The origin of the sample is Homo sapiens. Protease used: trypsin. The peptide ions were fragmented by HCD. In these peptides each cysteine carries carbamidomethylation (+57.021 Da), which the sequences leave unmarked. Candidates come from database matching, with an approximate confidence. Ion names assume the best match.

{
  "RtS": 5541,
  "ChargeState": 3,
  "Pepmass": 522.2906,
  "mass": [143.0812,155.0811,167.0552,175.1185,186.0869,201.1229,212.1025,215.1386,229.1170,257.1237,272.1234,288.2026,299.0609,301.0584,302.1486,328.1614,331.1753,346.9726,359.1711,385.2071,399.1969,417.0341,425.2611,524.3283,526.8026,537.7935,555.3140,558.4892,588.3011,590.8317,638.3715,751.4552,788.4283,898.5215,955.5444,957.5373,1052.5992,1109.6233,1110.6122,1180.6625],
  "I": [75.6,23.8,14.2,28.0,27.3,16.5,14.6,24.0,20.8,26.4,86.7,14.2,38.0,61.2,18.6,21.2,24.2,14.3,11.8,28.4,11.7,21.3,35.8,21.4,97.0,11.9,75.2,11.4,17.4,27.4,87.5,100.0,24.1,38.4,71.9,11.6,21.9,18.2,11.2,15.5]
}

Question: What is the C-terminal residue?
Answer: Arginine, i.e. R.

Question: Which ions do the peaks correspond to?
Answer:
175.1185	y(1)
288.2026	y(2)
425.2611	y(3)
524.3283	y(4)
638.3715	y(5)
751.4552	y(6)
898.5215	y(7)
955.5444	y(8)
1052.5992	y(9)
526.8026	y(9) 2+
1109.6233	y(10)
555.3140	y(10) 2+
1180.6625	y(11)
590.8317	y(11) 2+
143.0812	b(1)
272.1234	b(2)
385.2071	b(3)
155.0811	GP internal
212.1025	GPG internal
302.1486	PGF internal
359.1711	GPGF internal

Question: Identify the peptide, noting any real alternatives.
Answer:
1. [Carbamyl]-VEIAGPGFINVHLR (high)

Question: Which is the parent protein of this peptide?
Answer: Arginine--tRNA ligase, cytoplasmic (RARS1, P54136), residues 154 to 167.